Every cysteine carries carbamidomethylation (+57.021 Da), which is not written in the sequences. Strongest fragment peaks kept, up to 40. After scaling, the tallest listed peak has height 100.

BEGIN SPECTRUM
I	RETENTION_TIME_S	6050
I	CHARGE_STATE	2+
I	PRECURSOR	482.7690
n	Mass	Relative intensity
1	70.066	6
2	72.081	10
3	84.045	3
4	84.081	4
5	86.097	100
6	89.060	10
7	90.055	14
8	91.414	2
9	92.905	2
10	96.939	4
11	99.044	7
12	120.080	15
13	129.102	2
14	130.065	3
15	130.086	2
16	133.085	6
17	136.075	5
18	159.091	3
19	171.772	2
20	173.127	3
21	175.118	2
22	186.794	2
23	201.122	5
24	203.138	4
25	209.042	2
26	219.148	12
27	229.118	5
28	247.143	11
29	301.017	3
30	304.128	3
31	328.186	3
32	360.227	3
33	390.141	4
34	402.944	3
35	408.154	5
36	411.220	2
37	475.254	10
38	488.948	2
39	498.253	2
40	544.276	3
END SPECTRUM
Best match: FVIDLSSLA
Match confidence: 0.99
Close rivals: none
Mods: none; Calculated mass: 963.5277 Da; Bond coverage: 5 of 8; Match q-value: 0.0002; Source protein: Alcohol dehydrogenase, NADP-dependent (adhC, A0A0K2GIJ3); Protein positions: 339-347; Taxon: Nitrospira moscoviensis; Order taken from the database: F1-V2, L5-S7
Assigned peaks:
m/z 90.055: y1
m/z 203.138: y2
m/z 247.143: b2
m/z 360.227: b3
m/z 475.254: b4
m/z 219.148: a2
m/z 173.127: internal-LS-CO
m/z 201.122: internal-LS
m/z 229.118: internal-ID
m/z 328.186: internal-VID
m/z 72.081: imm V
m/z 86.097: imm L/I
m/z 120.080: imm F

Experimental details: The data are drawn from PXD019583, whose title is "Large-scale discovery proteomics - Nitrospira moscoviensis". The sample was obtained from Nitrospira moscoviensis. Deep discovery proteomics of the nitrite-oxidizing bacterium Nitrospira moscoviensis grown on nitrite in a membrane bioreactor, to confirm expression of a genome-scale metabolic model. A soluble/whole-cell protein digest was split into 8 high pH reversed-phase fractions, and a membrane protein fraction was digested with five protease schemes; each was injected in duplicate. Experimental condition: run type: fraction series; strain: M-1; genome: NZ_CP011801.1; material: cells; medium: NOB mineral salts medium with nitrite; setting: membrane bioreactor, steady state; extract: soluble protein fraction, high pH reversed-phase fractionated; fraction: high pH fraction 6. Protein digestion was performed with trypsin. The instrument in this experiment was Q Exactive.